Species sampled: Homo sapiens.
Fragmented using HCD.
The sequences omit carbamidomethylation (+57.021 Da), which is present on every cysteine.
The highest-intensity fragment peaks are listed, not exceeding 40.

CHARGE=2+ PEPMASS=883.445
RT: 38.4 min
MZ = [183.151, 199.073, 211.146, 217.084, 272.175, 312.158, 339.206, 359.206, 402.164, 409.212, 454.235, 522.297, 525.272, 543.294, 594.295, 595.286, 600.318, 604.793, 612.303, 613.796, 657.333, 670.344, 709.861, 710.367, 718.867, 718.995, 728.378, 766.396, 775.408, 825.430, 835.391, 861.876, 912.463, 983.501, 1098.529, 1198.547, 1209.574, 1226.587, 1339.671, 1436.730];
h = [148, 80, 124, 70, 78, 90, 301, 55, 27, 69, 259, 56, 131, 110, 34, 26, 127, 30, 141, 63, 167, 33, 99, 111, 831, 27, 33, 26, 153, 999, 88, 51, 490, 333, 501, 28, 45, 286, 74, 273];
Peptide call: ESLPLQDASPAGGPSSPR
Reliability: confident, 99%
Calculated mass: 1764.8642 Da
From protein: Tumor necrosis factor receptor superfamily member 8 (TNFRSF8, P28908)
Location: 481-498
Order taken from the database: E1-S2, P14-S15, P17-R18
Interpreted peaks: 183.151 = int. LP-CO | 199.073 = b2-H2O | 211.146 = int. LP | 217.084 = b2 | 272.175 = y2 | 312.158 = b3-H2O | 339.206 = int. PLQ | 359.206 = y3 | 402.164 = int. QDAS | 409.212 = b4-H2O | 454.235 = int. PLQD | 522.297 = b5-H2O | 525.272 = int. PLQDA | 543.294 = y5 | 600.318 = y6 | 604.793 = y13-H2O^2 | 612.303 = int. PLQDAS | 613.796 = y13^2 | 657.333 = y7 | 670.344 = y14^2 | 709.861 = y15-H2O^2 | 710.367 = y8-H2O | 718.867 = y15^2 | 728.378 = y8 | 775.408 = y16^2 | 825.430 = y9 | 912.463 = y10 | 983.501 = y11 | 1098.529 = y12 | 1226.587 = y13 | 1339.671 = y14 | 1436.730 = y15